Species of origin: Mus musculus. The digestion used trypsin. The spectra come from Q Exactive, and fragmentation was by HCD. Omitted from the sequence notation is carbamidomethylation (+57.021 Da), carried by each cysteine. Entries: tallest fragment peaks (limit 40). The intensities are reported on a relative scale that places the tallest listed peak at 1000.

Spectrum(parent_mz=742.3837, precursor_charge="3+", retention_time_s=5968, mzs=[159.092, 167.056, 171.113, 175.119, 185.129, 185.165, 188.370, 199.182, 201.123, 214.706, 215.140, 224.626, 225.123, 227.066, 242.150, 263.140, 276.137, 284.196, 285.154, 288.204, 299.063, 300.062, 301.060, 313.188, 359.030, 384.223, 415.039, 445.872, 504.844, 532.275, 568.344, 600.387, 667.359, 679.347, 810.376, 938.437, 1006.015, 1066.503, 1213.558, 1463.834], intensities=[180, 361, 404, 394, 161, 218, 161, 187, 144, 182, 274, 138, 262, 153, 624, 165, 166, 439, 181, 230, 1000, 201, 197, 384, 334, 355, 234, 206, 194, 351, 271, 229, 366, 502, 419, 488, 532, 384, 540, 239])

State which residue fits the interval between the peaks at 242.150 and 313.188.
They sit 71.038 apart, and that matches alanine (A) (residue mass 71.037).

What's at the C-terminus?
Residue: arginine (R).

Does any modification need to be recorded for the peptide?
None to report.

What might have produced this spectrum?
LQAALASTQQFQQMFDELR (prob. 0.90)

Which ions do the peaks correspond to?
y1 175.119, internal AL 185.129, b2-NH3 225.123, b2 242.150, y2 288.204, b3 313.188, b4 384.223, y4 532.275, b6 568.344, y5 679.347, y6 810.376, y7 938.437, y8 1066.503, y9 1213.558

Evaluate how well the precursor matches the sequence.
The expected m/z is 742.3722, making the error +15.5 ppm.

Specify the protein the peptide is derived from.
Microtubule-actin cross-linking factor 1, isoforms 1/2/3/4 (Macf1, Q9QXZ0), residues 4752 to 4770.